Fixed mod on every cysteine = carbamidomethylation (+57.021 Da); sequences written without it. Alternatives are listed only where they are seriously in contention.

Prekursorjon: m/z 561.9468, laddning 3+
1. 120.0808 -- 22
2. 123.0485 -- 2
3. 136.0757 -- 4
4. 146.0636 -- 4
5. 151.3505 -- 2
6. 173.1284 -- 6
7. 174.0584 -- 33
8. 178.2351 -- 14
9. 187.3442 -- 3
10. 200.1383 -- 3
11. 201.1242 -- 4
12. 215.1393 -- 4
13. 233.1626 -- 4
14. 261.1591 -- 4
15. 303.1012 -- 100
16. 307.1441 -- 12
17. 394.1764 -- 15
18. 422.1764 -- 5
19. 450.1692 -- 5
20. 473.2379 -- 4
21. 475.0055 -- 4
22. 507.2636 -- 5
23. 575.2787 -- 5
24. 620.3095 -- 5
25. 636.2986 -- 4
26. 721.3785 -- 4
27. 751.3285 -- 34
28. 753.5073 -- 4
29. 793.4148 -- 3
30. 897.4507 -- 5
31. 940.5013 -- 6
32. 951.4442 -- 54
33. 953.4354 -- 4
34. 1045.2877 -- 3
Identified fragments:
- y8, 951.4442
- y6, 751.3285
- F immonium, 120.0808
- y3, 394.1764
- y2, 307.1441
- int. IS-CO, 173.1284
- b6, 620.3095
- y4, 507.2636
- int. IS, 201.1242
- b2, 215.1393
- y5, 636.2986
- b5, 473.2379
- int. FI, 261.1591
What it could be:
1. ITSGNFISLDELSCK (99%)
Elemental formula: C72H118N18O26S | Calculated monoisotopic mass: 1682.8185 Da | Matched intensity: 44% | Backbone bonds with an ion: 9 of 14 | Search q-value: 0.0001 | Precursor neutral mass: 1682.819 Da

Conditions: Organisms in this study: Spodoptera frugiperda and Trichoplusia ni. Experimental condition: strain: High Five; material: cells; extract: tryptic peptides, high pH reversed-phase prefractionated; method: MaxQuant Andromeda peak list, HCD FTMS. The digest was prepared with trypsin. Charge deconvolution was applied to those fragments whose charge was readable.